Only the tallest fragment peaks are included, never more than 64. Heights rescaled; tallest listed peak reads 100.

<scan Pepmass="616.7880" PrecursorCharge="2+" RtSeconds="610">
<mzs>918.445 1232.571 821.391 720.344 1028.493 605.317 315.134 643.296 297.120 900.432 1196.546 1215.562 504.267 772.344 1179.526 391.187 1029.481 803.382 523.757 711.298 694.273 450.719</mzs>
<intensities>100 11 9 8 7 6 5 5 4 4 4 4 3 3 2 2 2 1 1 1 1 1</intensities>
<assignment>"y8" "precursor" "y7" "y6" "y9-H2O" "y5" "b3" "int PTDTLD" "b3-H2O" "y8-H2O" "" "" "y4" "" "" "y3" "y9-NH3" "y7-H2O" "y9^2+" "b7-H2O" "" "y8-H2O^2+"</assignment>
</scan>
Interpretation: EGQPTDTLDEK (99%)
Chemical formula: C50H81N13O23 | Precursor error: +3.7 ppm | Matched intensity: 93% | Bond coverage: 7 of 10 | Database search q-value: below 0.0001 | Precursor neutral mass: 1231.561 Da

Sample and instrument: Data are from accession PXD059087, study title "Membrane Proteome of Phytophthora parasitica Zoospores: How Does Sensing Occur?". Sampled organism(s): Phytophthora nicotianae. Conditions of this sample: material: zoospore flagella membrane fraction; time: zoospore stage; medium: V8 liquid medium, then 2% water agar for 7 days, zoospores released in water; extract: membrane-enriched (Mem-PER), SDS-PAGE gel band in-gel tryptic digest. Cleavage enzyme: trypsin. Measured on timsTOF Pro.